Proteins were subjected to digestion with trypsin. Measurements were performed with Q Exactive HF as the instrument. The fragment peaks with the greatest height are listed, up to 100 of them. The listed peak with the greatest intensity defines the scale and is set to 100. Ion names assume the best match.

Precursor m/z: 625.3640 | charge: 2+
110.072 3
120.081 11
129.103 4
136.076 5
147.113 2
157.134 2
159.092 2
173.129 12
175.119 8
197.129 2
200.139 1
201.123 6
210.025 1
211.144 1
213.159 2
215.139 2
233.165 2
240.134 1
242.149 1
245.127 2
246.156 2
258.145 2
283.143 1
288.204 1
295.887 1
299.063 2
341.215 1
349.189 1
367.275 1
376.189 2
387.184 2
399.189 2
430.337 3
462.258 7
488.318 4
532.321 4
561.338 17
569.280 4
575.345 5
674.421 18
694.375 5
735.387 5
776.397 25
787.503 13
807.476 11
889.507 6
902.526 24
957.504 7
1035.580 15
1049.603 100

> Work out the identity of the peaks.
y(1) (175.119), y(3) (349.189), y(5) (561.338), y(6) (674.421), y(7) (787.503), y(8) (902.526), y(9) (1049.603), b(2) (201.123), y(2)-NH3 (245.127), a(2) (173.129), LV internal (213.159), FDI internal (376.189), immonium F (120.081)

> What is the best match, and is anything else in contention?
TVFDILVLSSR (near certain, 99%)

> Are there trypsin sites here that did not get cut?
None present.

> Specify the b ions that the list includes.
b2.

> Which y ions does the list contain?
y1, y3, y5, y6, y7, y8 and y9.

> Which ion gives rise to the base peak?
Ion: y(9). m/z: 1049.603. Corresponds to the last 9 residues (FDILVLSSR), charge 1+.